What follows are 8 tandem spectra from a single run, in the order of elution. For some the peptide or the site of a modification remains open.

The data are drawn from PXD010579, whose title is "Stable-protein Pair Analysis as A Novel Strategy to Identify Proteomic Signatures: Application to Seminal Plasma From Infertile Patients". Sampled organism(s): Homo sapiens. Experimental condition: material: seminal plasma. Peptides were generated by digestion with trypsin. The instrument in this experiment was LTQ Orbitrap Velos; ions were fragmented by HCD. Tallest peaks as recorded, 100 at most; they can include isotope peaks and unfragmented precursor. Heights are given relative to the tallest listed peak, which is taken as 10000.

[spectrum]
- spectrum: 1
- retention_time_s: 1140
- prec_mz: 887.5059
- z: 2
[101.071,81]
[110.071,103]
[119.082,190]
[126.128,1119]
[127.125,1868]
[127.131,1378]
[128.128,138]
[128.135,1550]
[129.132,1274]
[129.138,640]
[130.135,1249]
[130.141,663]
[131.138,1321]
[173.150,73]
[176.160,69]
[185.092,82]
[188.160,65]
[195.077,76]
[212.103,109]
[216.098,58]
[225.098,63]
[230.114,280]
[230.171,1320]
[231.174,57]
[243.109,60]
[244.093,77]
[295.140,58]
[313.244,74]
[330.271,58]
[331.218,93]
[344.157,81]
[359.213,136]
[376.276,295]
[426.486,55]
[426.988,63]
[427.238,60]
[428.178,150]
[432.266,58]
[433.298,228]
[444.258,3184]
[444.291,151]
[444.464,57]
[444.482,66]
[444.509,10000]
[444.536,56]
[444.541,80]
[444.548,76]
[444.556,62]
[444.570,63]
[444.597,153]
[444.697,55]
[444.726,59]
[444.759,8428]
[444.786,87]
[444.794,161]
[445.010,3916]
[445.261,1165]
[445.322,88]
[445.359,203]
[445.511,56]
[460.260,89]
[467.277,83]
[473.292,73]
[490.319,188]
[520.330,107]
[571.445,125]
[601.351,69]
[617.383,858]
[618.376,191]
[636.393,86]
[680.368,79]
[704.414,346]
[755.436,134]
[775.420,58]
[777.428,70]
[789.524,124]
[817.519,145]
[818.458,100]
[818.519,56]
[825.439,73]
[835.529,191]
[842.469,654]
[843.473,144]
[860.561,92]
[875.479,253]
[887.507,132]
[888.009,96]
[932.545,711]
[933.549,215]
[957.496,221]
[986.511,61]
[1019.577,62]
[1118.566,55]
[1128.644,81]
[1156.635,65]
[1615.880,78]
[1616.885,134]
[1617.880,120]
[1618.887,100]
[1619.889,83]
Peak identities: 376.28 -> y1 +K(+229.16), 490.32 -> y2 +N, 618.38 -> y3 +Q, 755.44 -> y4 +H, 842.47 -> y5 +S, 957.50 -> y6 +N(+0.98), 359.21 -> b1 +(+229.16)-E, 460.26 -> b2 +T, 817.52 -> b3 +K(+229.16), 932.55 -> b4 +N(+0.98), 1019.58 -> b5 +S, 1156.64 -> b6 +H, 473.29 -> y2-NH3, 601.35 -> y3-NH3, 825.44 -> y5-NH3, 331.22 -> a1, 432.27 -> a2, 789.52 -> a3, 1128.64 -> a6, 887.51 -> p++, 101.07 -> Q immonium, 110.07 -> H immonium, 230.17 -> intact tag, 126.13 -> reporter, 127.13 -> reporter, 127.13 -> reporter, 128.13 -> reporter, 128.14 -> reporter, 129.13 -> reporter, 129.14 -> reporter, 130.14 -> reporter, 130.14 -> reporter, 131.14 -> reporter, 231.17 -> intact tag M+1, 818.52 -> b3 M+1, 843.47 -> y5 M+1, 888.01 -> p++ M+1, 933.55 -> b4 M+1
Matches:
#1 (+229.16)-ETK(+229.16)N(+0.98)SHQNK(+229.16)	0.90
Modifications: a TMT 6/10/11-plex tag on the N-terminus, a TMT 6/10/11-plex tag on K3, deamidation on N4 and a TMT 6/10/11-plex tag on K9
Molecular formula: C67[13C]12H131N18[15N]3O24

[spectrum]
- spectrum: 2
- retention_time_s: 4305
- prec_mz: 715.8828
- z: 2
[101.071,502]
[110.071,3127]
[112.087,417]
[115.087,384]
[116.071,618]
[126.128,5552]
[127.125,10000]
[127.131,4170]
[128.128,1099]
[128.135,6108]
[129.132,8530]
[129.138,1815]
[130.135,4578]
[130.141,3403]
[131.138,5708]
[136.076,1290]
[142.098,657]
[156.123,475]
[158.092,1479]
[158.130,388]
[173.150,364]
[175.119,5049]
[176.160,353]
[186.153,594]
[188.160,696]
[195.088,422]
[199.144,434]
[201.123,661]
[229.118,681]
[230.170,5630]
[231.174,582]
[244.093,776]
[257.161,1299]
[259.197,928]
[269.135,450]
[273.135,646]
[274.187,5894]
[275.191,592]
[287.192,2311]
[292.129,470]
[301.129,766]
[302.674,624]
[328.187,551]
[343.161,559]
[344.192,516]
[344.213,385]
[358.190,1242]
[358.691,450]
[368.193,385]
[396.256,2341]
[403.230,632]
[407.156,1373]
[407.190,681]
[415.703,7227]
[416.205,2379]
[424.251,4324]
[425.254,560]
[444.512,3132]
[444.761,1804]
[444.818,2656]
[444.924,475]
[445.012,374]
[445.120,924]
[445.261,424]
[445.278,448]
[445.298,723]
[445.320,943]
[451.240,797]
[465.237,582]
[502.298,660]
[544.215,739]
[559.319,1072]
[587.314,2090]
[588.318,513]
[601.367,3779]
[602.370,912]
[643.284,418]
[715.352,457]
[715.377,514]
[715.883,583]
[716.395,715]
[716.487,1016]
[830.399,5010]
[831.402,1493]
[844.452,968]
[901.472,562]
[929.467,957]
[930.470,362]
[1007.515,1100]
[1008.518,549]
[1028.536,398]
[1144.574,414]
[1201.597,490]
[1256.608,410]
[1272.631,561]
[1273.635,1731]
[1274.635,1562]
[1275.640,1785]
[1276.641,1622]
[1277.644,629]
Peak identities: 175.12 -> y1 +R, 274.19 -> y2 +V, 403.23 -> y3 +E, 502.30 -> y4 +V, 601.37 -> y5 +V, 844.45 -> y7 +QN(+0.98), 1007.52 -> y8 +Y, 1144.57 -> y9 +H, 287.19 -> b1 +(+229.16)-G, 424.25 -> b2 +H, 587.31 -> b3 +Y, 830.40 -> b5 +QN(+0.98), 415.70 -> b5++, 929.47 -> b6 +V, 465.24 -> b6++, 1028.54 -> b7 +V, 158.09 -> y1-NH3, 257.16 -> y2-NH3, 407.19 -> b5-NH3++, 259.20 -> a1, 396.26 -> a2, 559.32 -> a3, 901.47 -> a6, 715.88 -> p++, 199.14 -> internal VV, 201.12 -> internal VE-CO, 229.12 -> internal VE, 244.09 -> internal QN(+0.98), 273.14 -> internal HY-CO, 292.13 -> internal YQ, 301.13 -> internal HY, 328.19 -> internal VVE, 343.16 -> internal QN(+0.98)V, 407.16 -> internal YQN(+0.98), 544.22 -> internal HYQN(+0.98), 101.07 -> Q immonium, 110.07 -> H immonium, 112.09 -> R-NH3 immonium, 136.08 -> Y immonium, 230.17 -> intact tag, 126.13 -> reporter, 127.13 -> reporter, 127.13 -> reporter, 128.13 -> reporter, 128.14 -> reporter, 129.13 -> reporter, 129.14 -> reporter, 130.14 -> reporter, 130.14 -> reporter, 131.14 -> reporter, 231.17 -> intact tag M+1, 275.19 -> y2 M+1, 416.21 -> b5++ M+1, 425.25 -> b2 M+1, 588.32 -> b3 M+1, 602.37 -> y5 M+1, 831.40 -> b5 M+1, 930.47 -> b6 M+1, 1008.52 -> y8 M+1
Matches:
#1 (+229.16)-GHYQN(+0.98)VVEVR	0.99
Modifications: a TMT 6/10/11-plex tag on the N-terminus and deamidation on N5
Molecular formula: C60[13C]4H100N17[15N]O19

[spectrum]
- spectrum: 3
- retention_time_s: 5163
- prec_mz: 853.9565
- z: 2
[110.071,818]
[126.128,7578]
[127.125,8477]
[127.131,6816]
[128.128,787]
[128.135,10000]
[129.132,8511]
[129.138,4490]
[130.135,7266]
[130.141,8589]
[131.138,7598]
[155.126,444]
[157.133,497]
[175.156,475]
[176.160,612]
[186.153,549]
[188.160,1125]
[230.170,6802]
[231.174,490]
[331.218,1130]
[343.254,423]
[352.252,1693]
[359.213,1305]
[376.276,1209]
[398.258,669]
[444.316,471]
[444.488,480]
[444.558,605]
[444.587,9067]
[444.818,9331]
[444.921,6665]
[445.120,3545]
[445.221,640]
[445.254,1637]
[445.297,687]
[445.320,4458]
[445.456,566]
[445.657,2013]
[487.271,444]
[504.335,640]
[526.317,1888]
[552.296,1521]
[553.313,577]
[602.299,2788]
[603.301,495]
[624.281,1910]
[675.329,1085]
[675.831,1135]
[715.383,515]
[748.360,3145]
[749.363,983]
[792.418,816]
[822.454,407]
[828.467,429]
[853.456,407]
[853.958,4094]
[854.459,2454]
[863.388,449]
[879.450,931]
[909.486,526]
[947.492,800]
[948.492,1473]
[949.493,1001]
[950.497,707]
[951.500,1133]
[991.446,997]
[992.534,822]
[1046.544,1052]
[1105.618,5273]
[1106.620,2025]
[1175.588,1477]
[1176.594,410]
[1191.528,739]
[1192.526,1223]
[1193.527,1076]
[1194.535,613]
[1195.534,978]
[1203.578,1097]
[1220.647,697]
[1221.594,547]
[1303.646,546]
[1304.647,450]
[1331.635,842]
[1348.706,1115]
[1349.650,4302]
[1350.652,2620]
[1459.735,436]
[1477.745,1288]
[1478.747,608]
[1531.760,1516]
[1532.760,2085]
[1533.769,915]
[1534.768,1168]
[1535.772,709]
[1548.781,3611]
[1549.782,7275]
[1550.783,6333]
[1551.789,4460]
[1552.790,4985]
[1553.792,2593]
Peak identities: no assignments
Matches: no confident match

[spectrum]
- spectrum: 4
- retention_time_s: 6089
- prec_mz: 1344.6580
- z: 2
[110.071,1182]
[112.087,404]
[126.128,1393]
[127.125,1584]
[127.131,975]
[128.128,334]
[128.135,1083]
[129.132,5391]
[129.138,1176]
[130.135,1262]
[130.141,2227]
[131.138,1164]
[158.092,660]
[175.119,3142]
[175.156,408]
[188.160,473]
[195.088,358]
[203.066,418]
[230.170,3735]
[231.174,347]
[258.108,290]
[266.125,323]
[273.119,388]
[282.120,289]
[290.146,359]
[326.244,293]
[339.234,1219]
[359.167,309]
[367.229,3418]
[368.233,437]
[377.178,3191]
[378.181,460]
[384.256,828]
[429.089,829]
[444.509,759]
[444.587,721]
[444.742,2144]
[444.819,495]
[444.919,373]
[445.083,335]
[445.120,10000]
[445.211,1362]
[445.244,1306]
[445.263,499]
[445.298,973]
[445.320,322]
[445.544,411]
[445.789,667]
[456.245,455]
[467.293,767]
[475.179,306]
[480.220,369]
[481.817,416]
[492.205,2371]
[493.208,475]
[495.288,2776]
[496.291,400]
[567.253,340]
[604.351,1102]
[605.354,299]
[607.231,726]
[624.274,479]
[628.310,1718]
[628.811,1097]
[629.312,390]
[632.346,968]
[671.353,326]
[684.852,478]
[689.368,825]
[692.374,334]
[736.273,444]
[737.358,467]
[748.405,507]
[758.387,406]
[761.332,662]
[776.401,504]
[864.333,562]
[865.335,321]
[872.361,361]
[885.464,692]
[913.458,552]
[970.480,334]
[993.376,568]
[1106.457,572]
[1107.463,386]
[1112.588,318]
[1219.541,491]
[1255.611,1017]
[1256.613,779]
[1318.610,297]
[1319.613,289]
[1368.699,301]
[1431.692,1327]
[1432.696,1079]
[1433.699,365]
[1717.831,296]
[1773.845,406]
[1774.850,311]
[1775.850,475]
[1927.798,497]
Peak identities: 175.12 -> y1 +R, 290.15 -> y2 +D, 377.18 -> y3 +S, 492.21 -> y4 +D, 607.23 -> y5 +D, 736.27 -> y6 +E, 864.33 -> y7 +Q, 993.38 -> y8 +E, 1106.46 -> y9 +I, 1219.54 -> y10 +I, 1318.61 -> y11 +V, 1431.69 -> y12 +I, 1773.85 -> y16, 367.23 -> b1 +(+229.16)-H, 495.29 -> b2 +Q, 632.35 -> b3 +H, 689.37 -> b4 +G, 776.40 -> b5 +S, 913.46 -> b6 +H, 970.48 -> b7 +G, 1255.61 -> b10 +GLD, 1368.70 -> b11 +I, 684.85 -> b11++, 158.09 -> y1-NH3, 273.12 -> y2-NH3, 359.17 -> y3-H2O, 475.18 -> y4-NH3, 671.35 -> b4-H2O, 758.39 -> b5-H2O, 339.23 -> a1, 467.29 -> a2, 604.35 -> a3, 748.41 -> a5, 885.46 -> a6, 195.09 -> internal HG, 203.07 -> internal DS, 258.11 -> internal EQ, 266.13 -> internal QH, 282.12 -> internal HGS, 326.24 -> internal IVI, 110.07 -> H immonium, 112.09 -> R-NH3 immonium, 230.17 -> intact tag, 126.13 -> reporter, 127.13 -> reporter, 127.13 -> reporter, 128.13 -> reporter, 128.14 -> reporter, 129.13 -> reporter, 129.14 -> reporter, 130.14 -> reporter, 130.14 -> reporter, 131.14 -> reporter, 231.17 -> intact tag M+1, 368.23 -> b1 M+1, 378.18 -> y3 M+1, 493.21 -> y4 M+1, 496.29 -> b2 M+1, 605.35 -> a3 M+1, 865.34 -> y7 M+1, 1107.46 -> y9 M+1, 1256.61 -> b10 M+1, 1319.61 -> y11 M+1, 1432.70 -> y12 M+1, 1433.70 -> y12 M+2, 1774.85 -> y16 M+1, 1775.85 -> y16 M+2
Matches:
#1 (+229.16)-HQHGSHGGLDIVIIEQEDDSDR picked at isotope +2	0.99
Modifications: a TMT 6/10/11-plex tag on the N-terminus
Molecular formula: C109[13C]4H177N34[15N]O41

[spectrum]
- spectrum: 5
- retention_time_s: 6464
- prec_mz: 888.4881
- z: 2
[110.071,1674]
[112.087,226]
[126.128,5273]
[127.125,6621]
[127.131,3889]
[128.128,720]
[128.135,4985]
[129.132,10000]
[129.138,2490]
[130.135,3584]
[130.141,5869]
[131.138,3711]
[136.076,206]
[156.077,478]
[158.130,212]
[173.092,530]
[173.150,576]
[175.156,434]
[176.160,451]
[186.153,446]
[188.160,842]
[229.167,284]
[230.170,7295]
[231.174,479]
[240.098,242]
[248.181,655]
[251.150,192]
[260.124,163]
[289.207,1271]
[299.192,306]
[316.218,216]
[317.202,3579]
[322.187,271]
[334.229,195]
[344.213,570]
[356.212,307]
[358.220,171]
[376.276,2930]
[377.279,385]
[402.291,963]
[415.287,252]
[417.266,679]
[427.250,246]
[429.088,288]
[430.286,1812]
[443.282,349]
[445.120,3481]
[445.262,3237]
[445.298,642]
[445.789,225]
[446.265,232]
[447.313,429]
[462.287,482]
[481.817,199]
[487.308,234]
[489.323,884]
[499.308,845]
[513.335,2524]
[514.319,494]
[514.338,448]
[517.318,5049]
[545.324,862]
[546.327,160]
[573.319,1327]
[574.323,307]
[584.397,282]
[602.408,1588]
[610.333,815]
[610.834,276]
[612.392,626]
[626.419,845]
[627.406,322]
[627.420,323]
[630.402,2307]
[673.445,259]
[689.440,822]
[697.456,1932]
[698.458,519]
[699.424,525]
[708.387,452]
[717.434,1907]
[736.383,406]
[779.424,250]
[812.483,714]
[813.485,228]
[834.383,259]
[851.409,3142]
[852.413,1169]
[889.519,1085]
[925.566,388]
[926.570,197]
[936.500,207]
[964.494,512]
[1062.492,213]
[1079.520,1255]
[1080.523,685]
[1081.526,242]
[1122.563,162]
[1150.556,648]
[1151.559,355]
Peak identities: 376.28 -> y1 +K(+229.16), 513.34 -> y2 +H, 626.42 -> y3 +L, 697.46 -> y4 +A, 812.48 -> y5 +N(+0.98), 925.57 -> y6 +L, 317.20 -> b1 +(+229.16)-S, 445.26 -> b2 +Q, 573.32 -> b3 +Q, 736.38 -> b4 +Y, 851.41 -> b5 +D, 964.49 -> b6 +L, 1079.52 -> b7 +N(+0.98), 1150.56 -> b8 +A, 427.25 -> b2-H2O, 834.38 -> b5-NH3, 1062.49 -> b7-NH3, 289.21 -> a1, 417.27 -> a2, 545.32 -> a3, 708.39 -> a4, 936.50 -> a6, 1122.56 -> a8, 322.19 -> internal ALH, 110.07 -> H immonium, 136.08 -> Y immonium, 230.17 -> intact tag, 126.13 -> reporter, 127.13 -> reporter, 127.13 -> reporter, 128.13 -> reporter, 128.14 -> reporter, 129.13 -> reporter, 129.14 -> reporter, 130.14 -> reporter, 130.14 -> reporter, 131.14 -> reporter, 231.17 -> intact tag M+1, 377.28 -> y1 M+1, 446.27 -> b2 M+1, 514.34 -> y2 M+1, 546.33 -> a3 M+1, 574.32 -> b3 M+1, 627.42 -> y3 M+1, 698.46 -> y4 M+1, 813.49 -> y5 M+1, 852.41 -> b5 M+1, 926.57 -> y6 M+1, 1080.52 -> b7 M+1, 1081.53 -> b7 M+2, 1151.56 -> b8 M+1
Matches:
#1 (+229.16)-SQQYDLN(+0.98)ALHK(+229.16)	0.99
Modifications: a TMT 6/10/11-plex tag on the N-terminus, deamidation on N7 and a TMT 6/10/11-plex tag on K11
Molecular formula: C73[13C]8H128N18[15N]2O24

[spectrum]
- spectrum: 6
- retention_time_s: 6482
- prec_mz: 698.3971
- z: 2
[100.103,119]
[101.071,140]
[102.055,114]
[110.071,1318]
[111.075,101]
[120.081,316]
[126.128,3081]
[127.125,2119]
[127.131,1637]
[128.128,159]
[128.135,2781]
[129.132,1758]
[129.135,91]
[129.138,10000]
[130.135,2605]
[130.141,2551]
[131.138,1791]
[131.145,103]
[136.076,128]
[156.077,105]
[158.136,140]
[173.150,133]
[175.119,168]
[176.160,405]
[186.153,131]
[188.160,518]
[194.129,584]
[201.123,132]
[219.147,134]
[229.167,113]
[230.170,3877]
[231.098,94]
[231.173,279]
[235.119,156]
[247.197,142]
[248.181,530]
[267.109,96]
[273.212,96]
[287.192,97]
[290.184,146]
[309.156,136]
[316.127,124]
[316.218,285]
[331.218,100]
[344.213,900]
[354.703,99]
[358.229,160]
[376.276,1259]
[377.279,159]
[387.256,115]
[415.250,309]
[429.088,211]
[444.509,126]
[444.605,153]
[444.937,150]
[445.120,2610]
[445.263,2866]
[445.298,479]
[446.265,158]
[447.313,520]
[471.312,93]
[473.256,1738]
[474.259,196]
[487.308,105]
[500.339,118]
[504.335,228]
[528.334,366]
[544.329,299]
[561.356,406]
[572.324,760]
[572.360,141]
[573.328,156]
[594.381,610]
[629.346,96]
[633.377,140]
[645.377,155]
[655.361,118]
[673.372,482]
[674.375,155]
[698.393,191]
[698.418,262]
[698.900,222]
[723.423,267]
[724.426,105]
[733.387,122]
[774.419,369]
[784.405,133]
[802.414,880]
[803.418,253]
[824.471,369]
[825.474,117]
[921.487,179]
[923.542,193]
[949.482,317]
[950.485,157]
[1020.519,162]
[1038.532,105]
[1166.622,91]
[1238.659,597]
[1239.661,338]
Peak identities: 376.28 -> y1 +K(+229.16), 447.31 -> y2 +A, 594.38 -> y3 +F, 723.42 -> y4 +E, 824.47 -> y5 +T, 923.54 -> y6 +V, 344.21 -> b1 +(+229.16)-N, 473.26 -> b2 +E, 572.32 -> b3 +V, 673.37 -> b4 +T, 802.41 -> b5 +E, 949.48 -> b6 +F, 1020.52 -> b7 +A, 655.36 -> b4-H2O, 784.41 -> b5-H2O, 316.22 -> a1, 445.26 -> a2, 544.33 -> a3, 645.38 -> a4, 774.42 -> a5, 921.49 -> a6, 698.39 -> p++, 102.06 -> E immonium, 120.08 -> F immonium, 230.17 -> intact tag, 126.13 -> reporter, 127.13 -> reporter, 127.13 -> reporter, 128.13 -> reporter, 128.14 -> reporter, 129.13 -> reporter, 129.14 -> reporter, 129.14 -> reporter, 130.14 -> reporter, 130.14 -> reporter, 131.14 -> reporter, 131.15 -> reporter, 231.17 -> intact tag M+1, 377.28 -> y1 M+1, 446.27 -> a2 M+1, 474.26 -> b2 M+1, 573.33 -> b3 M+1, 674.38 -> b4 M+1, 698.90 -> p++ M+1, 724.43 -> y4 M+1, 803.42 -> b5 M+1, 825.47 -> y5 M+1, 950.49 -> b6 M+1
Matches:
#1 (+229.16)-NEVTEFAK(+229.16)	0.99
Modifications: a TMT 6/10/11-plex tag on the N-terminus and a TMT 6/10/11-plex tag on K8
Molecular formula: C57[13C]8H104N12[15N]2O19

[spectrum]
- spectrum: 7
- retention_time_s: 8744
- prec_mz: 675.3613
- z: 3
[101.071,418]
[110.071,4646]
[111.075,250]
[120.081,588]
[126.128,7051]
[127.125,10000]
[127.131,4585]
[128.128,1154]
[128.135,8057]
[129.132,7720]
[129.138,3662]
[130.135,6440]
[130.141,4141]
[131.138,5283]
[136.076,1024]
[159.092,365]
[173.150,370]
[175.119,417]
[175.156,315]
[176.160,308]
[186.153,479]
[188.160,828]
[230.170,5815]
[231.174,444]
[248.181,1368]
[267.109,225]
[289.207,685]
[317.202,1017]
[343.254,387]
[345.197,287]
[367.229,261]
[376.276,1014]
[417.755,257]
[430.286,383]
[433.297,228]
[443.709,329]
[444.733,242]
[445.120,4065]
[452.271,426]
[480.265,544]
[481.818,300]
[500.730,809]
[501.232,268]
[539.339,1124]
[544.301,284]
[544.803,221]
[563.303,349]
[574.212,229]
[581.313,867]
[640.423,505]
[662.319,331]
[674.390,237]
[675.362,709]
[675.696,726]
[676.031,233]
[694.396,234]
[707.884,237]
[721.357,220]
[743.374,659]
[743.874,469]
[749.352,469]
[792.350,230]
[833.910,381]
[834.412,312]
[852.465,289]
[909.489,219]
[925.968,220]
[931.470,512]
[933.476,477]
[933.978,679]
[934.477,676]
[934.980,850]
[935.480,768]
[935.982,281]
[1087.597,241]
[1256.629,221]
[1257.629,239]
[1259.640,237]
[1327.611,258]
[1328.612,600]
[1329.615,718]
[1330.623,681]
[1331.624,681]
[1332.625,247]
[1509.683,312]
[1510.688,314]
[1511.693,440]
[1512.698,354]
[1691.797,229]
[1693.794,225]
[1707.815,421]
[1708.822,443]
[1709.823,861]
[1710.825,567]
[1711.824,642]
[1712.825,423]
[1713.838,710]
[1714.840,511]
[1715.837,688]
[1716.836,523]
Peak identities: 376.28 -> y1 +K(+229.16), 539.34 -> y2 +Y, 931.47 -> y6, 317.20 -> b1 +(+229.16)-S, 480.27 -> b2 +Y, 581.31 -> b3 +T, 694.40 -> b4 +I, 852.47 -> b6 +TG, 563.30 -> b3-H2O, 289.21 -> a1, 452.27 -> a2, 675.36 -> p+++, 101.07 -> Q immonium, 136.08 -> Y immonium, 230.17 -> intact tag, 126.13 -> reporter, 127.13 -> reporter, 127.13 -> reporter, 128.13 -> reporter, 128.14 -> reporter, 129.13 -> reporter, 129.14 -> reporter, 130.14 -> reporter, 130.14 -> reporter, 131.14 -> reporter, 231.17 -> intact tag M+1, 675.70 -> p+++ M+1, 676.03 -> p+++ M+2
Matches:
#1 (+229.16)-SYTITGLQPGTDYK(+229.16) plus a sodium ion in place of a proton (+21.982 Da), site not determined	0.90

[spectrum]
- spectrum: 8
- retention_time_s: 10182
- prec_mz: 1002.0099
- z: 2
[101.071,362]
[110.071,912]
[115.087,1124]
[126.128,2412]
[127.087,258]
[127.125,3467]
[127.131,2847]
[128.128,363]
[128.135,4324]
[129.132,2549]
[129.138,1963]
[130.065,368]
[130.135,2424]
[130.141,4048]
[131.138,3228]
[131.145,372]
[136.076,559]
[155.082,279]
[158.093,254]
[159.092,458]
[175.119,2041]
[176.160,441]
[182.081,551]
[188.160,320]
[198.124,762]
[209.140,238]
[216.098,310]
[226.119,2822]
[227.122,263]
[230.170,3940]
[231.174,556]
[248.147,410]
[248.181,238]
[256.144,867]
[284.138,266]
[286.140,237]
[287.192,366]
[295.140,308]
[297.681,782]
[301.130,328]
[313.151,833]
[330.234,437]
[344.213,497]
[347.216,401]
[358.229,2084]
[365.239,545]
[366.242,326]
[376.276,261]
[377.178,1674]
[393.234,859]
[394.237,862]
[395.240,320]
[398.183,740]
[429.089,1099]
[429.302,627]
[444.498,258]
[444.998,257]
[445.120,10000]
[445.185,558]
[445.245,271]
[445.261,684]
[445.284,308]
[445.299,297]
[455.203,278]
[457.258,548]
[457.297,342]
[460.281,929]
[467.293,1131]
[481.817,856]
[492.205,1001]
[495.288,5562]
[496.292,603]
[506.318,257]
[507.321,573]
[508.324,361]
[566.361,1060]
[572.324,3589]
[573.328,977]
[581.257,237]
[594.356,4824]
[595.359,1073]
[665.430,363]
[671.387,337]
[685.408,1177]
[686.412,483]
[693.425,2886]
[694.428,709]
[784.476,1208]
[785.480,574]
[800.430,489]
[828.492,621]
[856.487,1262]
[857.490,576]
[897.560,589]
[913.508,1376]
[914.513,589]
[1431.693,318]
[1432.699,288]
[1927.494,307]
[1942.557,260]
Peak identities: 175.12 -> y1 +R, 377.18 -> y3 +SD, 492.21 -> y4 +D, 1431.69 -> y12, 287.19 -> b1 +(+229.16)-G, 344.21 -> b2 +G, 457.30 -> b3 +L, 572.32 -> b4 +D, 685.41 -> b5 +I, 784.48 -> b6 +V, 897.56 -> b7 +I, 158.09 -> y1-NH3, 429.30 -> a3, 101.07 -> Q immonium, 230.17 -> intact tag, 126.13 -> reporter, 127.13 -> reporter, 127.13 -> reporter, 128.13 -> reporter, 128.14 -> reporter, 129.13 -> reporter, 129.14 -> reporter, 130.14 -> reporter, 130.14 -> reporter, 131.14 -> reporter, 131.15 -> reporter, 231.17 -> intact tag M+1, 573.33 -> b4 M+1, 686.41 -> b5 M+1, 785.48 -> b6 M+1, 1432.70 -> y12 M+1
Matches:
#1 (+229.16)-GGLDIVIIEQEDDSDR	0.99
Modifications: a TMT 6/10/11-plex tag on the N-terminus
Molecular formula: C81[13C]4H140N21[15N]O33